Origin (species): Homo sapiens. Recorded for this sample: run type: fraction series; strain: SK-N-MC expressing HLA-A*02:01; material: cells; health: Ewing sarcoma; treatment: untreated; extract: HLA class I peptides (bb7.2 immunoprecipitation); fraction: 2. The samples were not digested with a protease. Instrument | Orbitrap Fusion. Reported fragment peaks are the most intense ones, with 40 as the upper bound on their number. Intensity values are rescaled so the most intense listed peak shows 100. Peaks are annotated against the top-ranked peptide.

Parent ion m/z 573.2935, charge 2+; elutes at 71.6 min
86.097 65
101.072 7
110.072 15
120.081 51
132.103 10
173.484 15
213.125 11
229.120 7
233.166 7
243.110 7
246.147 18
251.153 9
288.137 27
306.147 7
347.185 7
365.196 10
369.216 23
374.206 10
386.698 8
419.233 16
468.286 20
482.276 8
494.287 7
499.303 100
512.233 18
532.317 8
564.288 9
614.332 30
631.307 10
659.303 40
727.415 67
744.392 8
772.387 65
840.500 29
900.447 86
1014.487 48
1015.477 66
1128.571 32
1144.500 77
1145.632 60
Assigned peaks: y1 (132.103) | y2 (246.147) | y3 (374.206) | b2 (251.153) | b3 (365.196) | b4 (512.233) | b5 (659.303) | b6 (772.387) | b6^2 (386.698) | b7 (900.447) | b8 (1014.487) | y2-NH3 (229.120) | b3-H2O (347.185) | a5 (631.307) | a6 (744.392) | precursor-H2O^2 (564.288) | internal QN (243.110) | Imm-L/I (86.097) | Imm-Q (101.072) | Imm-H (110.072) | Imm-F (120.081)
Putative peptide: HLNM[Oxidation]FIQNL
P(correct): 99%
Lower-ranked matches: none in contention
Formula: C51H80N14O14S | Calculated monoisotopic mass: 1144.5699 Da | Explained intensity: 46% | Measured neutral mass: 1144.572 Da